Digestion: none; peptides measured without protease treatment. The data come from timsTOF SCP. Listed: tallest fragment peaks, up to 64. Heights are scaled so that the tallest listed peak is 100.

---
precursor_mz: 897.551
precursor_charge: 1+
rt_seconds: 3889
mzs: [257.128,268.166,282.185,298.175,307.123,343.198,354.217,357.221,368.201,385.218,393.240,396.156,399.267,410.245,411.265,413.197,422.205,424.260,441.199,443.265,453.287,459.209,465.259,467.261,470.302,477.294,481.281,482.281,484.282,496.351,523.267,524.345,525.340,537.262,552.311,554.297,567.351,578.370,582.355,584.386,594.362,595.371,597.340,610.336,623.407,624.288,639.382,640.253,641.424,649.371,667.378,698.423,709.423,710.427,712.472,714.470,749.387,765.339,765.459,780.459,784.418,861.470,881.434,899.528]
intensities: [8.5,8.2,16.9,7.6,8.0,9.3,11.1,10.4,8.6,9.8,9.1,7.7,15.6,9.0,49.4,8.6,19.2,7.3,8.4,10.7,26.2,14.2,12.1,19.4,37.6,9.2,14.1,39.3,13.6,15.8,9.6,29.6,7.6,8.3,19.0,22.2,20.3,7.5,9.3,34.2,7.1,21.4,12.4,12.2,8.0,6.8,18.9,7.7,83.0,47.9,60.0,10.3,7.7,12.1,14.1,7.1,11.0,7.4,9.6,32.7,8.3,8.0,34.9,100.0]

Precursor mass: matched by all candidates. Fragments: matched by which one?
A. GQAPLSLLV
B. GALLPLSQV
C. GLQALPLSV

Candidate A, GQAPLSLLV. Matched fragment ions of the b and y series: 7 for A, 1 for B and 1 for C.

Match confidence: 0.99
Peak identities: 257.128 b3; 282.185 internal APL; 298.175 internal PLS; 410.245 internal QAPL; 411.265 internal PLSL; 467.261 b5; 524.345 internal PLSLL; 525.340 internal PLSLL isotope; 537.262 b6-NH3; 554.297 b6; 623.407 y6-H2O; 639.382 a7; 641.424 y6; 649.371 b7-H2O; 667.378 b7; 712.472 y7; 780.459 b8